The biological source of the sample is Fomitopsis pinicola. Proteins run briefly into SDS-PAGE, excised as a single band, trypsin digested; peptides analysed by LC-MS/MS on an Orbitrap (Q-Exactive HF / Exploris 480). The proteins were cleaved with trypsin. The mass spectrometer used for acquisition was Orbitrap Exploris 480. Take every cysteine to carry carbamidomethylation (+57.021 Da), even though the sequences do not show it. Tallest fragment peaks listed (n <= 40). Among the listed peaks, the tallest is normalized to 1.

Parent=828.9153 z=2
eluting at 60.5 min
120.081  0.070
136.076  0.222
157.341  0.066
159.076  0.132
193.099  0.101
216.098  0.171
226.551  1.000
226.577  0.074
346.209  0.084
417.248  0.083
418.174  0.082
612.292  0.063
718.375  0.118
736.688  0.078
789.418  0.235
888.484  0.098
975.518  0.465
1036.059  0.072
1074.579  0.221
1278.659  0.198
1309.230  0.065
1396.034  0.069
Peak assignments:
120.081: imm F
136.076: imm Y
159.076: b(2)
216.098: b(3)
346.209: y(3)
417.248: y(4)
418.174: b(5)-H2O
718.375: y(7)
789.418: y(8)
888.484: y(9)
975.518: y(10)
1074.579: y(11)
1278.659: y(13)
Interpretation: SAGYGFVSVATAEAAQK (99%)
PTMs: none; Elemental formula: C73H113N19O25; Precursor error: +0.3 ppm; Matched intensity: 58%; Backbone bonds with an ion: 10 of 16